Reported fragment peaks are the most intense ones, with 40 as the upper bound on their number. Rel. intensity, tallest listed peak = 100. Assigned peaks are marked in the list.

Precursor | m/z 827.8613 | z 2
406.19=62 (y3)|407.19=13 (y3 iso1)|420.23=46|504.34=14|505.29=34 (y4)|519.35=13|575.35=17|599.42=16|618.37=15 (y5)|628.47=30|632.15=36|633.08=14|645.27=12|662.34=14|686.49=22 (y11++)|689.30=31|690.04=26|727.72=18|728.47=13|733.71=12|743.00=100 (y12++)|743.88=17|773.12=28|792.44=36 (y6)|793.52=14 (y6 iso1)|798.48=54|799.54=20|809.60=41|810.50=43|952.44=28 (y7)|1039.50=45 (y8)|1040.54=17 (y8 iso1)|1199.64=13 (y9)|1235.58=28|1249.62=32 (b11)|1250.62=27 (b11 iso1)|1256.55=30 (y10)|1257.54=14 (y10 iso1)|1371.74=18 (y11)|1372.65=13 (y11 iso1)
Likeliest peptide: AVLDGC[Carbamidomethyl]SC[Carbamidomethyl]C[Propionamide]LVC[Carbamidomethyl]AR
Conf.: 0.75
Other candidates: something unlisted, probability 0.25

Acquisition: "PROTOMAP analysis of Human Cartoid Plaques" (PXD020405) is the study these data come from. Source organism: Homo sapiens. Sample details: material: carotid atherosclerotic plaque tissue; clinical group: carotid atherosclerosis; method: SDS-PAGE in-gel tryptic digest, label-free LC-MS/MS; fraction: gel band 11. The protein sample was treated with trypsin for digestion. Dissociation method: CID. MS2 resolution: low (0.5 m/z tolerance).